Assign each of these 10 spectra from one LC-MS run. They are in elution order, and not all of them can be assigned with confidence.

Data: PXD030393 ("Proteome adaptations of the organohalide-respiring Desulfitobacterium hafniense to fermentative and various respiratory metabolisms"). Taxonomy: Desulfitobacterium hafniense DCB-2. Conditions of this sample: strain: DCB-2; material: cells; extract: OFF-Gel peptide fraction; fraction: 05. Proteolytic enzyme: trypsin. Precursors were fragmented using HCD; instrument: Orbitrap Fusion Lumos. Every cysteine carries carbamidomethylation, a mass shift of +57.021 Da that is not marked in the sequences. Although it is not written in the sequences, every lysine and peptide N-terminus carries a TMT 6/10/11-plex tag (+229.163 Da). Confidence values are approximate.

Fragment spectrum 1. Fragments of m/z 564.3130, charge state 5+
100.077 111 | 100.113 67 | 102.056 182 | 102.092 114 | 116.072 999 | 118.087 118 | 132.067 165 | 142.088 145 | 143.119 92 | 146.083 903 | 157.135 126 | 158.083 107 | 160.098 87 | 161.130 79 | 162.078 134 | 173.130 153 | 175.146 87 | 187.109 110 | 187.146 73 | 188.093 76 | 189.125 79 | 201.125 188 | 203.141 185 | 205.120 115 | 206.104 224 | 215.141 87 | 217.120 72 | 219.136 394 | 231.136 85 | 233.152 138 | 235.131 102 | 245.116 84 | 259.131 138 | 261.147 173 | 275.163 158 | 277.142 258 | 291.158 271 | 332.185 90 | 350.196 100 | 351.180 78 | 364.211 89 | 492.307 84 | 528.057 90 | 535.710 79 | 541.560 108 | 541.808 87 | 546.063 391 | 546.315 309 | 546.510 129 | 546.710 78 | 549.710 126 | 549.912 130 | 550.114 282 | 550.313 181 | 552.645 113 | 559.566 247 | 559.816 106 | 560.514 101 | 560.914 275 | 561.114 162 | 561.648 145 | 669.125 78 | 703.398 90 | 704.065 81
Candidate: unidentified
Neutral mass: 2816.529 Da

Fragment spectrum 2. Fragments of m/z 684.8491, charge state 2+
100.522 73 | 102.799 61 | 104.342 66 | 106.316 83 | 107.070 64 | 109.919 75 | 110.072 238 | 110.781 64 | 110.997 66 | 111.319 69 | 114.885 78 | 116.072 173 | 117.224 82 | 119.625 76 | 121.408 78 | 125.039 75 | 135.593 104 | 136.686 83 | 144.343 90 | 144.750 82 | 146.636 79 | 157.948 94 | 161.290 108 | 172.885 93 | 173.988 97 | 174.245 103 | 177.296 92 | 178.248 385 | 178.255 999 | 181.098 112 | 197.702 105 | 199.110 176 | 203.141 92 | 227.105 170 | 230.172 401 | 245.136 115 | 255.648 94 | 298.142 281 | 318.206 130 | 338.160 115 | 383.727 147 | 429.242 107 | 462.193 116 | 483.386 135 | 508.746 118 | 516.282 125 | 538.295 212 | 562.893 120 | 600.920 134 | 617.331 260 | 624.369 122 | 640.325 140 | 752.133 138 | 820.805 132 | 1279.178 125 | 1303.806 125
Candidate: no reliable match
Neutral mass: 1367.684 Da

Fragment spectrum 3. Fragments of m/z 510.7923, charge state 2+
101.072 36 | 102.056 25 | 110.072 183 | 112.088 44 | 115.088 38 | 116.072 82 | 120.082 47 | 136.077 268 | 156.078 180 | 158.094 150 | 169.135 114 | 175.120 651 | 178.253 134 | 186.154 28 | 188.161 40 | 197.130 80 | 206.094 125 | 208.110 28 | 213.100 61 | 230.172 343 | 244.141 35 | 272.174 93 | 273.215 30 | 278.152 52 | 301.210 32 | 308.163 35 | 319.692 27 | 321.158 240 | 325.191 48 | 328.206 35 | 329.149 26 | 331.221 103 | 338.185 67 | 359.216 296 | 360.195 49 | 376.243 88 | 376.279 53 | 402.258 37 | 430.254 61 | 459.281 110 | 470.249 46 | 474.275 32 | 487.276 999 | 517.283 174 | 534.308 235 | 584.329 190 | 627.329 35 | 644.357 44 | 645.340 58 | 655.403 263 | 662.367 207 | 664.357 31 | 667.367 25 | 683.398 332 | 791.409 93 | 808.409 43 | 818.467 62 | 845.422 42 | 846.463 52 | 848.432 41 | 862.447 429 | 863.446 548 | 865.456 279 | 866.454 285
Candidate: none found
Neutral mass: 1019.570 Da

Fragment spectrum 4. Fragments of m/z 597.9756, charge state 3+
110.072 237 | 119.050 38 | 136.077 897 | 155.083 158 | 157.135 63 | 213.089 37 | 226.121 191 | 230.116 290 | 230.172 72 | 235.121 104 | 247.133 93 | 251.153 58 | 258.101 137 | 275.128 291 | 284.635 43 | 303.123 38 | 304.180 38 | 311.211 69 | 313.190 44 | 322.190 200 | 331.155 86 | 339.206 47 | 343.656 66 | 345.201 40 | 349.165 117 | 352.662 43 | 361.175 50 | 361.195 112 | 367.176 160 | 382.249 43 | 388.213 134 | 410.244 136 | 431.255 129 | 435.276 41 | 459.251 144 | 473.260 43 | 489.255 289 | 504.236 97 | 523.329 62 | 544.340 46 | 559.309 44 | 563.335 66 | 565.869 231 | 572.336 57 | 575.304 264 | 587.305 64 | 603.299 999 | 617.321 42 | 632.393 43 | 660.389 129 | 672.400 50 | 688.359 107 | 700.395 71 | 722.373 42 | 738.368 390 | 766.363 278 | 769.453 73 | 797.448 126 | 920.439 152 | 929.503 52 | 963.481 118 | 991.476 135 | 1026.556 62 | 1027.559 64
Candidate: unidentified
Neutral mass: 1790.905 Da

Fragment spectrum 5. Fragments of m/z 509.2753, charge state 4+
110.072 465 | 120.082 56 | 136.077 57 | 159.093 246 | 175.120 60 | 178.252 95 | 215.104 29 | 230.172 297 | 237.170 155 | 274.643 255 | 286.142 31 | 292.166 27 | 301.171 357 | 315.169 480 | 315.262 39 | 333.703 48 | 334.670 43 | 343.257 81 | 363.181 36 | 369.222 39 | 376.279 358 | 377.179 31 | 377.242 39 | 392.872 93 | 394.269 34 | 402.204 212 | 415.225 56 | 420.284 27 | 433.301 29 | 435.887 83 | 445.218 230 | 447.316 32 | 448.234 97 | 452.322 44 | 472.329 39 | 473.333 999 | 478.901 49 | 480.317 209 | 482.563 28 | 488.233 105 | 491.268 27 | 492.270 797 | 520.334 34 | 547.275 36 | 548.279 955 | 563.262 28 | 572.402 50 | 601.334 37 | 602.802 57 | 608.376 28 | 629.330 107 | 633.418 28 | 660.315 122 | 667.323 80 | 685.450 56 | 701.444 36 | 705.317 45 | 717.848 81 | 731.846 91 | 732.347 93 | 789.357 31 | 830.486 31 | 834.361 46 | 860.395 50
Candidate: not identified
Neutral mass: 2033.072 Da

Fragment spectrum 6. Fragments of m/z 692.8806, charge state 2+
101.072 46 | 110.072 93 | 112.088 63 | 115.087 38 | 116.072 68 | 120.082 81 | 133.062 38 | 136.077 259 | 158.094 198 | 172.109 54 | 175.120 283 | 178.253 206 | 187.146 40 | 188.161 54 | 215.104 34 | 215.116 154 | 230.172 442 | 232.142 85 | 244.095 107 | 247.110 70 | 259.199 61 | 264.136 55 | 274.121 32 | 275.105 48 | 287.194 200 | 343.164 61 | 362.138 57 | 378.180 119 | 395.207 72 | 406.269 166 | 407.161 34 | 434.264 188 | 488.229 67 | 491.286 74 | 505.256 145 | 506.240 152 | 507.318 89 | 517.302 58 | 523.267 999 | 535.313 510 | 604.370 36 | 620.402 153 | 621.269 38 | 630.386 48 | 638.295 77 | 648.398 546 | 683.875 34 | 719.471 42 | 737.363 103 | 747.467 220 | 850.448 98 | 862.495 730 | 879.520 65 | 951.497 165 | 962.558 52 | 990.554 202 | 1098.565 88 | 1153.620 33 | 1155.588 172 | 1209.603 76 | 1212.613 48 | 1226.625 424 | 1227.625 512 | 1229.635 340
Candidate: no reliable match
Neutral mass: 1383.747 Da

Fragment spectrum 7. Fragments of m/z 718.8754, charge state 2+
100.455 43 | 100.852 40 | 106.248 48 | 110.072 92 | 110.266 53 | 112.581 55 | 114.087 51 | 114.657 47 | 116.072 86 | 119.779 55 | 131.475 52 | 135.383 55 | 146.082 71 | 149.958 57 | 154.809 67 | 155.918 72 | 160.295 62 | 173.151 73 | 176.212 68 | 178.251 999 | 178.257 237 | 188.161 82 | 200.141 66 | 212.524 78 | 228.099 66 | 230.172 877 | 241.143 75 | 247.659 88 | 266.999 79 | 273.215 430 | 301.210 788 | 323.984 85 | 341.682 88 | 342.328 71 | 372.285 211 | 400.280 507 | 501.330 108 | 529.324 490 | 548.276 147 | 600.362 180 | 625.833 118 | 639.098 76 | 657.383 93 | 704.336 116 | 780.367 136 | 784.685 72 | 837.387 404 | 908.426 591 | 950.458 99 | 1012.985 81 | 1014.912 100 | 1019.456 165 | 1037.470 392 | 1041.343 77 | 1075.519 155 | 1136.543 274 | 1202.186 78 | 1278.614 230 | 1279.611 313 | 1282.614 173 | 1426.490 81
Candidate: unassigned
Neutral mass: 1435.736 Da

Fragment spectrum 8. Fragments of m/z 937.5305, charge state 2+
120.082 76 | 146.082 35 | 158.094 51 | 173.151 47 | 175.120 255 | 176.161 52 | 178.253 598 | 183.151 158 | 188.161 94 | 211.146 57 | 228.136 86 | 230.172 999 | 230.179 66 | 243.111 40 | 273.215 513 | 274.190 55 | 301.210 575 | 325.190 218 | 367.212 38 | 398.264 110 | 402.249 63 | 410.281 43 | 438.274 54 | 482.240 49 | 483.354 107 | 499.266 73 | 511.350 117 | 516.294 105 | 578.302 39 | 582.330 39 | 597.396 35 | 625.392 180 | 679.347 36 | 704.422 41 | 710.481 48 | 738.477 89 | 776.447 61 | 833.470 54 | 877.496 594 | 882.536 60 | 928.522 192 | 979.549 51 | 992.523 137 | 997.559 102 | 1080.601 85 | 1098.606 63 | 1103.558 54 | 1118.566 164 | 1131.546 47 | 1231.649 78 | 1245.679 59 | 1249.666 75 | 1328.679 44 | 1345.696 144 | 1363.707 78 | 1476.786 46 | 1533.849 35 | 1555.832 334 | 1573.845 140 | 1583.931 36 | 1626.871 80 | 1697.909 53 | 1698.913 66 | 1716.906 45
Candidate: unassigned
Neutral mass: 1873.046 Da

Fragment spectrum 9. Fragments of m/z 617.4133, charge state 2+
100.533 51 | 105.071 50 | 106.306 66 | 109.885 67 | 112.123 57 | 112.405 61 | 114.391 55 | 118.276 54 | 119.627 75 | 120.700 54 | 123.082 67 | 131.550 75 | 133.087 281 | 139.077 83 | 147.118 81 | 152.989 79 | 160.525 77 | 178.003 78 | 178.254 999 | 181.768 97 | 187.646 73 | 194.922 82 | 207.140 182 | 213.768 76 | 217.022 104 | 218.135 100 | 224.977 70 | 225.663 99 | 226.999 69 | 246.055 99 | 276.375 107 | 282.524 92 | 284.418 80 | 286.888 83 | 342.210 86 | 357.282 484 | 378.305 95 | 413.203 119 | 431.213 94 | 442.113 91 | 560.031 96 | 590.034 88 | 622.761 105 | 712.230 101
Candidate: not identified
Neutral mass: 1232.812 Da

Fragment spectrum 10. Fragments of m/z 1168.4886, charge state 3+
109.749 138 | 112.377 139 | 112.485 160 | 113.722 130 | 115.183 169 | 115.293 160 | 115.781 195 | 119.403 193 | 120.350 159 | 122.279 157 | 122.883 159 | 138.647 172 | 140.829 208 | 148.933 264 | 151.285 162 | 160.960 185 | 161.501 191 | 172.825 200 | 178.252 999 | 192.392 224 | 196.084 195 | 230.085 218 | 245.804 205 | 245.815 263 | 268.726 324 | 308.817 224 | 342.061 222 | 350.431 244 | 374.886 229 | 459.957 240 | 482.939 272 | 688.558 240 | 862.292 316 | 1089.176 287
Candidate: unassigned
Neutral mass: 3502.444 Da